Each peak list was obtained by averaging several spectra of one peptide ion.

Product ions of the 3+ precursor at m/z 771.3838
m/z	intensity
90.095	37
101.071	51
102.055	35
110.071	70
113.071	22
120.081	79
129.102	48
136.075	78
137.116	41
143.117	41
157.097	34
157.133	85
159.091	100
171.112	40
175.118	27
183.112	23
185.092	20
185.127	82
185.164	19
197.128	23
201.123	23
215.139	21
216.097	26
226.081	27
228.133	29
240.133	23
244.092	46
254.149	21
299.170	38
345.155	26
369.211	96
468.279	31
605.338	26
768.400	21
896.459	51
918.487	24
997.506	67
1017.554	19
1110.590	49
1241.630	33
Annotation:
102.06  immonium E
110.07  immonium H
136.08  immonium Y
143.12  internal-GI-CO
157.10  internal-PS-CO
157.13  a2+
159.09  immonium W
171.11  internal-GI
183.11  internal-IS-H2O
185.09  internal-PS
185.13  b2+
197.13  internal-VP
201.12  internal-IS
215.14  internal-LT
216.10  internal-NE-CO
226.08  internal-NE-H2O
228.13  internal-LN
244.09  internal-NE
254.15  y2-H2O+
299.17  b3+
345.16  internal-SAW
369.21  y3+
468.28  y4+
605.34  y5+
768.40  y6+
896.46  y8+
997.51  y9+
1110.59  y10+
1241.63  y11+
ID: ALNEEGISAWMLTGAYHVPSR(+10)
Confidence: 99%
Could also be: none in contention
PTMs: a heavy SILAC label on R21
Molecular formula: C96[13C]6H156N24[15N]4O31S
Calculated monoisotopic mass: 2311.1295 Da
Cleavages seen: 10 of 20
From protein: Isoaspartyl dipeptidase (iadA, P39377)
Location: 122-142
Residues whose order the peaks leave open: A1-L2, E4-W10, G14-A15, P19-R21

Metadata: The sample was prepared from Escherichia coli. Tandem mass spectra were obtained by HCD.